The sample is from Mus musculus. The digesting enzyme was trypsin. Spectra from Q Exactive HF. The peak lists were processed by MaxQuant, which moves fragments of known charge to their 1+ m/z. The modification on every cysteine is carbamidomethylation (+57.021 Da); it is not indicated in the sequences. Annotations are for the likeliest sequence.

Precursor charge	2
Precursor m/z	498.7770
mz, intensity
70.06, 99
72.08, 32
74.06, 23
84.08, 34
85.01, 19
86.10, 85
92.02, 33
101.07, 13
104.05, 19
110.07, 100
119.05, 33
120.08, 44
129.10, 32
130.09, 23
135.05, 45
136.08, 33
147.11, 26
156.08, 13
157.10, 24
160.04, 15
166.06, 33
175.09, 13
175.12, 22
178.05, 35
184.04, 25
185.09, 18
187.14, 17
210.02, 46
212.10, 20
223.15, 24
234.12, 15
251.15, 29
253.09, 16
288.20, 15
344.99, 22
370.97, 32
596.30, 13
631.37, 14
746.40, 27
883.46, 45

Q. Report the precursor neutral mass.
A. First m/z − 1.00728, then × 2: 995.539 Da.

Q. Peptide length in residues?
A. Length: 8 residues.

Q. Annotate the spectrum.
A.
m/z 175.12: y1
m/z 288.20: y2
m/z 631.37: y5
m/z 746.40: y6
m/z 883.46: y7
m/z 251.15: b2
m/z 223.15: a2
m/z 74.06: immonium T
m/z 86.10: immonium L/I
m/z 110.07: immonium H

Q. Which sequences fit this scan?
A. IHDLTELR
ID confidence: 99%

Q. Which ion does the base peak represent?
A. The annotation at m/z 110.07 is immonium H, which stands for the immonium ion of histidine.

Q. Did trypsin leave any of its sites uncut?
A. Count: 0.

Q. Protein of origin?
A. WD repeat-containing protein 19 (Wdr19, Q3UGF1), residues 300 to 307.